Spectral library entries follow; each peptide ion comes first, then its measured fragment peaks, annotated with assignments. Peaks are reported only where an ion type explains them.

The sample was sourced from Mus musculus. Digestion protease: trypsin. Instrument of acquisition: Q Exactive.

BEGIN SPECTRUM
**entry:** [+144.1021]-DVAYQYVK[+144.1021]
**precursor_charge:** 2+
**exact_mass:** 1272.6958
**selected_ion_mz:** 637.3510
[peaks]
101.071 <4.1> "imm(Q)"
136.076 <12.8> "imm(Y)"
145.108 <28.5> "whole tag"
232.140 <100.0> "a1"
260.136 <26.0> "b1"
291.215 <56.9> "y1"
331.211 <4.6> "a2"
359.204 <15.2> "b2"
363.164 <3.3> "internal AYQ"
390.283 <12.7> "y2"
402.247 <6.0> "a3"
430.242 <22.5> "b3"
553.346 <15.0> "y3"
565.310 <3.1> "a4"
593.304 <7.2> "b4"
663.392 <3.3> "y4-18"
664.379 <5.1> "y4-17"
681.407 <4.3> "y4"
721.367 <7.1> "b5"
844.468 <5.8> "y5"
915.512 <4.3> "y6"
END SPECTRUM
Match probability: 90%

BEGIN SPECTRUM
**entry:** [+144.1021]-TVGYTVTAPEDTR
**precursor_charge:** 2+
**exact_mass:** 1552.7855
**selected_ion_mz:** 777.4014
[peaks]
112.087 <1.4> "imm(R-17)"
136.075 <2.0> "imm(Y)"
145.108 <11.2> "whole tag"
157.108 <1.3> "y1-18"
158.092 <5.4> "y1-17"
173.128 <1.7> "internal TV-28"
175.119 <18.0> "y1"
199.107 <1.9> "internal PE-28"
201.123 <2.2> "internal TV"
218.161 <17.8> "a1"
227.102 <3.4> "internal PE"
246.157 <25.6> "b1"
258.156 <2.2> "y2-18"
259.140 <5.5> "y2-17"
276.166 <100.0> "y2"
304.128 <1.8> "internal GYT-18"
317.230 <4.0> "a2"
322.139 <1.6> "internal GYT"
327.216 <1.6> "b2-18"
342.129 <7.6> "internal PED"
345.225 <7.4> "b2"
374.166 <2.5> "y3-17"
391.193 <6.4> "y3"
402.247 <22.5> "b3"
421.208 <1.3> "internal VGYT"
443.176 <2.0> "internal PEDT"
537.315 <17.3> "a4"
547.301 <2.4> "b4-18"
565.310 <10.3> "b4"
600.263 <11.3> "y5-17"
617.289 <10.1> "y5"
638.361 <1.3> "a5"
648.348 <12.8> "b5-18"
666.359 <7.3> "b5"
671.299 <2.9> "y6-17"
688.325 <8.3> "y6"
747.418 <3.9> "b6-18"
765.426 <1.9> "b6"
772.349 <1.4> "y7-17"
789.373 <10.6> "y7"
848.463 <5.5> "b7-18"
866.472 <1.9> "b7"
888.442 <9.7> "y8"
989.490 <15.3> "y9"
1152.556 <5.4> "y10"
1209.575 <16.7> "y11"
1308.641 <10.3> "y12"
END SPECTRUM
Match probability: 99%

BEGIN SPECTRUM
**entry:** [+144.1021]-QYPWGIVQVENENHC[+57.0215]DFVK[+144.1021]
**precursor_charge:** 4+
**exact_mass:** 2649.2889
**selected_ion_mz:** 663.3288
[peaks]
101.071 <6.8> "imm(Q)"
110.071 <15.2> "imm(H)"
120.081 <14.0> "imm(F)"
136.076 <24.0> "imm(Y)"
145.108 <57.4> "whole tag"
159.092 <10.4> "imm(W)"
245.172 <16.8> "a1"
273.167 <59.3> "b1"
291.215 <100.0> "y1"
341.160 <8.2> "internal PWG"
390.283 <16.7> "y2"
436.231 <43.6> "b2"
475.238 <14.5> "y6^2"
532.256 <6.0> "y7^2"
537.352 <21.9> "y3"
587.774 <6.0> "y8-18^2"
652.382 <15.8> "y4"
653.806 <9.1> "y9^2"
691.370 <5.8> "a4"
709.318 <9.6> "y10-18^2"
718.320 <7.8> "y10^2"
719.367 <10.6> "b4"
767.859 <10.9> "y11^2"
776.385 <83.7> "b5"
812.411 <23.8> "y5"
823.375 <16.7> "y12-17^2"
861.474 <7.2> "a6"
889.470 <30.5> "b6"
949.469 <10.9> "y6"
988.539 <5.6> "b7"
1063.514 <7.0> "y7"
END SPECTRUM
Match probability: 99%

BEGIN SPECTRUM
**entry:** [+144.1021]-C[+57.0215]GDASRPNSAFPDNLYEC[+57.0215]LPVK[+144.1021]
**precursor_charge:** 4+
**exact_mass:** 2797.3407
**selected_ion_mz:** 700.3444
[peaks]
102.055 <6.4> "imm(E)"
120.081 <17.2> "imm(F)"
133.043 <11.8> "imm(C(cam))"
136.076 <71.2> "imm(Y)"
145.109 <19.8> "whole tag"
183.149 <4.3> "internal LP-28"
200.139 <3.9> "internal NL-28"
211.144 <5.3> "internal LP"
213.087 <6.6> "internal PD"
228.134 <3.5> "internal NL"
244.171 <13.0> "y3^2"
265.117 <3.3> "internal YE-28"
274.188 <3.5> "y1-17"
290.080 <3.8> "internal EC[+57.0215]"
291.215 <84.9> "y1"
293.114 <9.4> "internal YE"
305.138 <3.3> "b1"
327.130 <18.9> "internal PDN"
390.283 <16.7> "y2"
440.214 <5.2> "internal PDNL"
474.198 <3.8> "internal FPDN"
477.188 <13.0> "b3"
487.337 <100.0> "y3"
580.766 <19.0> "b10^2"
600.422 <8.6> "y4"
654.300 <59.7> "b11^2"
760.341 <39.2> "b13^2"
760.449 <8.9> "y5"
808.850 <9.8> "b14-17^2"
817.362 <84.3> "b14^2"
873.903 <25.1> "b15^2"
889.493 <7.4> "y6"
955.437 <3.5> "b16^2"
1052.547 <4.1> "y7"
1132.530 <4.4> "a10"
1160.523 <7.6> "b10"
1279.592 <6.5> "a11"
1307.590 <17.7> "b11"
END SPECTRUM
Match probability: 99%

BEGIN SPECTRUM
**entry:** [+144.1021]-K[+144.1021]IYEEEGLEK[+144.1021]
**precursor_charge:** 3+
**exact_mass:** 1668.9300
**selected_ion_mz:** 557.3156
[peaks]
102.055 <14.4> "imm(E)"
136.076 <21.1> "imm(Y)"
143.118 <9.8> "internal GL-28"
145.109 <22.8> "whole tag"
171.113 <3.0> "internal GL"
187.072 <4.4> "internal EG"
209.156 <39.4> "b1^2"
231.098 <4.2> "internal EE-28"
241.082 <8.8> "internal EE-18"
259.092 <4.9> "internal EE"
265.118 <4.8> "internal YE-28"
265.698 <26.8> "b2^2"
273.204 <3.0> "y1-18"
291.215 <100.0> "y1"
293.113 <5.6> "internal YE"
298.103 <2.6> "internal EEG-18"
316.114 <3.4> "internal EEG"
347.231 <40.9> "b3^2"
389.312 <3.0> "a1"
402.247 <36.1> "y2-18"
411.752 <68.6> "b4^2"
417.306 <18.8> "b1"
420.257 <69.4> "y2"
467.268 <3.4> "b5-18^2"
476.273 <47.2> "b5^2"
502.396 <9.0> "a2"
530.391 <17.8> "b2"
531.789 <5.3> "b6-18^2"
533.342 <19.4> "y3"
540.795 <17.0> "b6^2"
551.315 <8.2> "parent-18^3"
560.300 <7.9> "b7-18^2"
569.306 <22.2> "b7^2"
572.355 <3.0> "y4-18"
590.363 <63.7> "y4"
665.461 <7.3> "a3"
693.455 <12.8> "b3"
701.396 <15.4> "y5-18"
719.406 <21.7> "y5"
794.502 <6.0> "a4"
822.498 <19.9> "b4"
830.438 <9.6> "y6-18"
848.449 <13.7> "y6"
923.546 <3.9> "a5"
951.539 <10.9> "b5"
959.482 <5.2> "y7-18"
977.493 <8.1> "y7"
1080.580 <4.0> "b6"
1137.604 <8.3> "b7"
1140.554 <3.3> "y8"
END SPECTRUM
Match probability: 99%

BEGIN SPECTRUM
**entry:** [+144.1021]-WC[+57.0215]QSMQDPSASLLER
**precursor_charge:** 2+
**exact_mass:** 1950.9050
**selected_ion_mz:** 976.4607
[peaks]
145.108 <25.5> "whole tag"
158.092 <3.7> "y1-17"
159.092 <3.2> "imm(W)"
175.119 <25.4> "y1"
185.092 <2.6> "internal PS"
287.136 <2.5> "y2-17"
303.193 <3.7> "a1"
304.162 <4.0> "y2"
331.188 <18.6> "b1"
343.161 <5.8> "internal PSAS"
376.128 <3.0> "internal C[+57.0215]QS"
417.244 <6.2> "y3"
456.245 <5.6> "internal PSASL"
463.225 <6.5> "a2"
491.219 <6.9> "b2"
569.328 <2.5> "internal PSASLL"
591.280 <3.0> "a3"
617.362 <3.6> "y5"
619.276 <9.1> "b3"
688.298 <6.1> "b4-18"
706.309 <6.5> "b4"
837.354 <2.6> "b5"
854.474 <7.6> "y8-18"
855.458 <4.7> "y8-17"
872.483 <100.0> "y8"
965.408 <2.9> "b6"
1080.429 <6.6> "b7"
1621.735 <3.4> "y14"
END SPECTRUM
Match probability: 99%